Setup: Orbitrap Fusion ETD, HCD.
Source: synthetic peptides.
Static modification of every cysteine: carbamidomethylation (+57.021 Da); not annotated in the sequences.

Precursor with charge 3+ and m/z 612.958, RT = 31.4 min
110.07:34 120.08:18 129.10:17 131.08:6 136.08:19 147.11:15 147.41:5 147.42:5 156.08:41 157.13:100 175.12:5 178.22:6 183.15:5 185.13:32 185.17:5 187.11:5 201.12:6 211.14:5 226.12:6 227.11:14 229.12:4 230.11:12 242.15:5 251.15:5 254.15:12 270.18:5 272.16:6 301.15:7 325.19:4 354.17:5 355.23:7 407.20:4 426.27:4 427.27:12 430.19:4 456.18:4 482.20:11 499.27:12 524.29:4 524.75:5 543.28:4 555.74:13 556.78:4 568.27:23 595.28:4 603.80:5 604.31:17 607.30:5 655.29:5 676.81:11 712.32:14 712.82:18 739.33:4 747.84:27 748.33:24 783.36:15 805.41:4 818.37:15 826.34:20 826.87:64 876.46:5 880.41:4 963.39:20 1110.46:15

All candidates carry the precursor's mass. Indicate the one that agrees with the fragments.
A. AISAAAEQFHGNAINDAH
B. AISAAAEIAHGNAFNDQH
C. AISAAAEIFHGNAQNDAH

Candidate C, AISAAAEIFHGNAQNDAH.

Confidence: 99%
Peak assignments: {"110.07": "imm. H", "120.08": "imm. F", "156.08": "y1", "157.13": "a2", "185.13": "b2", "201.12": "IS internal", "227.11": "y2", "230.11": "SAA internal", "254.15": "b3-H2O", "272.16": "b3", "301.15": "SAAA internal", "325.19": "b4-H2O", "456.18": "y4", "482.20": "y9++", "555.74": "y10++", "607.30": "p-NH3+++", "655.29": "y6", "676.81": "y12++", "712.32": "y13++", "712.82": "y13++ M+1", "739.33": "y14-NH3++", "747.84": "y14++", "748.33": "y14++ M+1", "783.36": "y15++", "818.37": "y16-NH3++", "826.34": "y8", "826.87": "y16++", "963.39": "y9", "1110.46": "y10"}